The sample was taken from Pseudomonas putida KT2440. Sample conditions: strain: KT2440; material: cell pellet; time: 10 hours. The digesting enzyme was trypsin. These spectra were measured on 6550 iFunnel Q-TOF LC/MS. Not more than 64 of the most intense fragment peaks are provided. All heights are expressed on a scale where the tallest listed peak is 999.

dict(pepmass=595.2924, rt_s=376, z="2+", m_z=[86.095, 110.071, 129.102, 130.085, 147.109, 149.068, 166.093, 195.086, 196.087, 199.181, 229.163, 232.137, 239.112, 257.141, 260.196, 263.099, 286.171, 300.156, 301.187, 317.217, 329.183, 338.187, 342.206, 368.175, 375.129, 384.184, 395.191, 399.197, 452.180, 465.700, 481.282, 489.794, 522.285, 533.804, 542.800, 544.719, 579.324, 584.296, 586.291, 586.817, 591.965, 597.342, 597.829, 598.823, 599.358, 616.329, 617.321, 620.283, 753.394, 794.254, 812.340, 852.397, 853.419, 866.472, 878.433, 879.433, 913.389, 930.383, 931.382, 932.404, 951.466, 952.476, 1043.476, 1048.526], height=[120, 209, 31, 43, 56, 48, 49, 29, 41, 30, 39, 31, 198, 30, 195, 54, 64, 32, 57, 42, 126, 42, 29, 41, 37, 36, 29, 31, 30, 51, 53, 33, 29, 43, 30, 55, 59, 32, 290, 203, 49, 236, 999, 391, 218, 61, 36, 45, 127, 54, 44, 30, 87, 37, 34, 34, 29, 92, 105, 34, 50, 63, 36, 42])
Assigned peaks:
147.109 y_1 +K
260.196 y_2 +I
522.285 y_4 +FD
852.397 y_7 +NSE
951.466 y_8 +V
239.112 b_2 +HT
338.187 b_3 +V
930.383 b_8
465.700 b_8++
1043.476 b_9 +I
129.102 y_1-H2O
130.085 y_1-NH3
586.291 p-H2O++
86.095 immonium L/I
110.071 immonium H
931.382 b_8 iso1
First choice: HTVNSEFDIK
Reliability: 0.99
Alternative assignments: none
Mods: none | Explained intensity: 28% | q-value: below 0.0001 | Protein's organism: Pseudomonas putida | Precursor neutral mass: 1188.570 Da